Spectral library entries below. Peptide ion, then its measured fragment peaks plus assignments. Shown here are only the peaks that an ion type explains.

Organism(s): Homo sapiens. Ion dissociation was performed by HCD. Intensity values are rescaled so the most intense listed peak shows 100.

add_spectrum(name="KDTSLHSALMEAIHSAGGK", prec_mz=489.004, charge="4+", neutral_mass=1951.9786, mz=[110.072, 129.103, 130.087, 147.113, 159.077, 204.135, 225.099, 227.103, 244.130, 261.093, 261.157, 269.642, 272.161, 278.647, 332.130, 332.194, 333.166, 335.189, 341.680, 370.708, 376.193, 376.686, 385.197, 411.711, 412.204, 419.226, 420.717, 426.224, 435.230, 468.745, 470.241, 477.256, 484.505, 484.750, 484.999, 500.749, 527.284, 528.274, 534.262, 536.946, 538.275, 542.781, 543.278, 545.295, 556.286, 564.958, 565.288, 592.812, 593.311, 598.786, 602.966, 603.300, 607.303, 608.972, 609.305, 633.813, 634.309, 636.327, 642.819, 669.377, 682.348, 695.852, 696.354, 704.856, 705.360, 740.413, 851.442, 869.449, 953.500, 1000.491], rel_int=[100, 45, 11, 11, 8, 7, 10, 6, 6, 7, 16, 7, 11, 45, 8, 16, 9, 9, 13, 7, 8, 11, 9, 7, 10, 55, 9, 6, 5, 8, 7, 18, 7, 32, 50, 17, 9, 9, 5, 6, 12, 8, 9, 19, 61, 4, 6, 7, 7, 10, 8, 15, 14, 18, 29, 5, 9, 15, 16, 15, 6, 5, 8, 6, 10, 21, 5, 22, 5, 12], ion=["imm(H)", "y(1)-H2O", "y(1)-NH3", "y(1)", "internal-SA", "y(2)", "internal-HS", "b(2)-NH3", "b(2)", "internal-ME", "y(3)", "y(6)-H2O(2+)", "internal-SAL", "y(6)(2+)", "internal-MEA", "y(4)", "b(6)-NH3(2+)", "y(7)(2+)", "b(6)(2+)", "y(8)(2+)", "b(7)-H2O(2+)", "b(7)-NH3(2+)", "b(7)(2+)", "b(8)-H2O(2+)", "b(8)-NH3(2+)", "y(5)", "b(8)(2+)", "y(9)-H2O(2+)", "y(9)(2+)", "b(9)-NH3(2+)", "y(14)(3+)", "b(9)(2+)", "parent-H2O(4+)", "parent-NH3(4+)", "parent-NH3(4+) isotope", "y(10)(2+)", "b(5)-H2O", "b(5)-NH3", "b(10)-NH3(2+)", "y(16)(3+)", "y(6)-H2O", "b(10)(2+)", "b(10)(2+) isotope", "b(5)", "y(6)", "b(16)(3+)", "b(16)(3+) isotope", "y(12)(2+)", "y(12)(2+) isotope", "b(11)-NH3(2+)", "b(18)(3+)", "b(18)(3+) isotope", "b(11)(2+)", "y(18)(3+)", "y(18)(3+) isotope", "b(12)-H2O(2+)", "b(12)-NH3(2+)", "y(13)(2+)", "b(12)(2+)", "y(7)", "b(6)", "y(14)-H2O(2+)", "y(14)-H2O(2+) isotope", "y(14)(2+)", "y(14)(2+) isotope", "y(8)", "y(9)-H2O", "y(9)", "b(9)", "y(10)"])
Assignment confidence: 99%

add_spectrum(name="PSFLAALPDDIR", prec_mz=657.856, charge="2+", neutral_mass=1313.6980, mz=[120.081, 157.097, 167.082, 175.119, 185.092, 185.128, 207.113, 233.164, 235.108, 261.160, 288.203, 314.148, 332.161, 332.198, 403.236, 417.251, 445.243, 488.285, 498.267, 516.283, 569.306, 587.319, 598.283, 615.311, 700.405, 728.393, 799.431, 870.468, 983.549, 1130.619, 1217.654], rel_int=[47, 14, 19, 26, 31, 5, 5, 6, 4, 6, 94, 41, 60, 6, 20, 23, 23, 10, 5, 15, 4, 18, 14, 78, 10, 46, 84, 100, 31, 26, 17], ion=["imm(F)", "a(2)", "b(2)-H2O", "y(1)", "b(2)", "internal-LA", "internal-SF-CO", "internal-FL-CO", "internal-SF", "internal-FL", "y(2)", "b(3)-H2O", "b(3)", "internal-FLA", "internal-FLAA", "a(4)", "b(4)", "a(5)", "b(5)-H2O", "b(5)", "b(6)-H2O", "b(6)", "y(5)-NH3", "y(5)", "b(7)", "y(6)", "y(7)", "y(8)", "y(9)", "y(10)", "y(11)"])
Assignment confidence: 99%

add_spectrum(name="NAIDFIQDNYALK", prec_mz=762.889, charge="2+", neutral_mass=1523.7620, mz=[120.081, 129.102, 130.086, 136.076, 147.112, 157.133, 158.092, 185.128, 186.087, 229.119, 230.077, 233.165, 235.107, 242.150, 260.197, 261.159, 263.103, 278.113, 281.159, 282.144, 299.171, 331.234, 349.149, 376.183, 397.171, 414.197, 447.224, 464.179, 494.294, 544.242, 561.265, 608.344, 674.344, 723.365, 833.406, 834.398, 851.423, 964.509, 1111.577, 1226.603, 1339.691], rel_int=[21, 7, 9, 7, 14, 4, 73, 3, 100, 11, 12, 6, 8, 7, 9, 3, 8, 3, 11, 13, 58, 13, 3, 14, 6, 15, 2, 6, 7, 2, 11, 16, 3, 24, 3, 19, 42, 30, 24, 51, 14], ion=["imm(F)", "y(1)-H2O", "y(1)-NH3", "imm(Y)", "y(1)", "internal-AI-CO", "a(2)", "internal-AI", "b(2)", "internal-ID", "internal-DN", "internal-FI-CO", "internal-YA", "internal-IQ", "y(2)", "internal-FI", "internal-DF", "internal-NY", "b(3)-H2O", "b(3)-NH3", "b(3)", "y(3)", "internal-NYA", "internal-IDF", "b(4)-NH3", "b(4)", "internal-AIDF", "internal-DNYA", "y(4)", "b(5)-NH3", "b(5)", "y(5)", "b(6)", "y(6)", "y(7)-H2O", "y(7)-NH3", "y(7)", "y(8)", "y(9)", "y(10)", "y(11)"])
Assignment confidence: 99%

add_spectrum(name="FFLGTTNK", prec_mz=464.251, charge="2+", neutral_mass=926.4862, mz=[120.081, 129.102, 147.113, 159.077, 216.098, 243.146, 244.129, 261.156, 267.149, 295.144, 344.194, 345.176, 362.203, 445.241, 502.262, 520.273, 615.346, 616.335, 633.356, 780.428], rel_int=[100, 8, 2, 1, 1, 2, 3, 12, 75, 17, 1, 2, 8, 1, 8, 22, 6, 3, 39, 5], ion=["imm(F)", "y(1)-H2O", "y(1)", "internal-GT", "internal-TN", "y(2)-H2O", "y(2)-NH3", "y(2)", "a(2)", "b(2)", "y(3)-H2O", "y(3)-NH3", "y(3)", "y(4)-H2O", "y(5)-H2O", "y(5)", "y(6)-H2O", "y(6)-NH3", "y(6)", "y(7)"])
Assignment confidence: 99%

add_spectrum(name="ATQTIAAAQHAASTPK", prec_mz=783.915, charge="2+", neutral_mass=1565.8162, mz=[129.102, 145.097, 147.113, 155.081, 173.092, 212.103, 226.155, 230.113, 244.166, 268.165, 283.140, 286.176, 301.151, 313.151, 331.159, 345.214, 357.176, 374.204, 384.187, 402.197, 432.244, 487.288, 497.274, 503.280, 515.283, 526.779, 568.309, 574.320, 583.322, 586.314, 633.843, 639.343, 689.361, 693.365, 697.865, 711.375, 739.385, 748.390, 774.915, 775.406, 821.419, 822.415, 839.435, 910.476, 981.513, 1052.548, 1064.540, 1135.582, 1165.634, 1266.679, 1305.650], rel_int=[17, 3, 10, 11, 9, 17, 8, 13, 43, 3, 15, 5, 10, 8, 3, 7, 5, 2, 47, 35, 6, 8, 29, 7, 5, 3, 9, 13, 6, 6, 6, 7, 12, 3, 8, 20, 6, 3, 11, 12, 2, 5, 14, 30, 46, 100, 5, 3, 23, 23, 6], ion=["y(1)-H2O", "a(2)", "y(1)", "b(2)-H2O", "b(2)", "internal-TQ-H2O", "y(2)-H2O", "internal-TQ", "y(2)", "internal-TIA-H2O", "b(3)-H2O", "internal-TIA", "b(3)", "internal-TQT-H2O", "internal-TQT", "y(3)", "internal-ASTP", "a(4)", "b(4)-H2O", "b(4)", "y(4)", "a(5)", "b(5)-H2O", "y(5)", "b(5)", "y(11)(2+)", "b(6)-H2O", "y(6)", "y(12)(2+)", "b(6)", "y(13)(2+)", "b(7)-H2O", "y(14)-NH3(2+)", "y(7)-H2O", "y(14)(2+)", "y(7)", "y(15)-H2O(2+)", "y(15)(2+)", "parent-H2O(2+)", "parent-NH3(2+)", "y(8)-H2O", "y(8)-NH3", "y(8)", "y(9)", "y(10)", "y(11)", "b(11)", "b(12)", "y(12)", "y(13)", "b(14)-H2O"])
Assignment confidence: 99%